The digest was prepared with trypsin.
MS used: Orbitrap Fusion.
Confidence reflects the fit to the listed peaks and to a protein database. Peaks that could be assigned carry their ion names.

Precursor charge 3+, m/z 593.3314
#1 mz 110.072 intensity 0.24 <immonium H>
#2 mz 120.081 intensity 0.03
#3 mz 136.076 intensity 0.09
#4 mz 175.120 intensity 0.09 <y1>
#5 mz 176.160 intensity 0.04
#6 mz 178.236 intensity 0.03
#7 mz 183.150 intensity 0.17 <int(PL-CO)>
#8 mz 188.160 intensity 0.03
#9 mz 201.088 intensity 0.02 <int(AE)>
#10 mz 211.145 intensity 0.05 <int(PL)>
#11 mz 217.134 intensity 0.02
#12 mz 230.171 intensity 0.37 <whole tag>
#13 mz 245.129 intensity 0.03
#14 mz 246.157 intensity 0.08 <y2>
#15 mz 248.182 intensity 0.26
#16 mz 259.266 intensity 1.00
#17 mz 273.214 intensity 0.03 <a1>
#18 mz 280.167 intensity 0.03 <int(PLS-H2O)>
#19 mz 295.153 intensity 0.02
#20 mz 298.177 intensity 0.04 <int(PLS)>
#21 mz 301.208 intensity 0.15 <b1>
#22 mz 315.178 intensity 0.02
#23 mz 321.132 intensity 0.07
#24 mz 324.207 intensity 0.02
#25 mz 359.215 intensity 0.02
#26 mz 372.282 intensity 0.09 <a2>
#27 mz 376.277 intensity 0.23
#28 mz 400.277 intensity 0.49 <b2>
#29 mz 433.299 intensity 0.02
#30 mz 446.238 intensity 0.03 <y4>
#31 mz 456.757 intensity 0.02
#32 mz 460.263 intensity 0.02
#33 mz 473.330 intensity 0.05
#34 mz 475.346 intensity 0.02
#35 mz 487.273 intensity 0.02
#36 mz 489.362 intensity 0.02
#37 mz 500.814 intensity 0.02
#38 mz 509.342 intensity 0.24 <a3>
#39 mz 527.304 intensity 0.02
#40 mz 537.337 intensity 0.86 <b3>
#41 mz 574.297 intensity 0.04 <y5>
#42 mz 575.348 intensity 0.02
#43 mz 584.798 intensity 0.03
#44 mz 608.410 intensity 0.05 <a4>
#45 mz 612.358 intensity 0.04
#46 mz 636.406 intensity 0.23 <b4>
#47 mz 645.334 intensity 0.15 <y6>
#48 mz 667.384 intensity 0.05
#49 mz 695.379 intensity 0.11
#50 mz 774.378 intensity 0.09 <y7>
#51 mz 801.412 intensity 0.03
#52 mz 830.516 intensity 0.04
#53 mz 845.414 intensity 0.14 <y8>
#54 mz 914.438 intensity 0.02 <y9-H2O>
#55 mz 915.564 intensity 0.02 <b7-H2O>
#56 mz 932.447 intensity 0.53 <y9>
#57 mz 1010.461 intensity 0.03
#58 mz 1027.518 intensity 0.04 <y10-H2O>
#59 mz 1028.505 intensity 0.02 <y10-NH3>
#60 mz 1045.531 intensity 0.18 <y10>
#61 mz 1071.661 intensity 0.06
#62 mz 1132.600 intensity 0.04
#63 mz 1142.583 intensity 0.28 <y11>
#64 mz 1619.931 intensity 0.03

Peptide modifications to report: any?
Yes, it has a TMT 6/10/11-plex tag on the N-terminus.

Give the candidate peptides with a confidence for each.
[TMT6plex]-AVHVPLSAEAQAEAR (prob. 99%)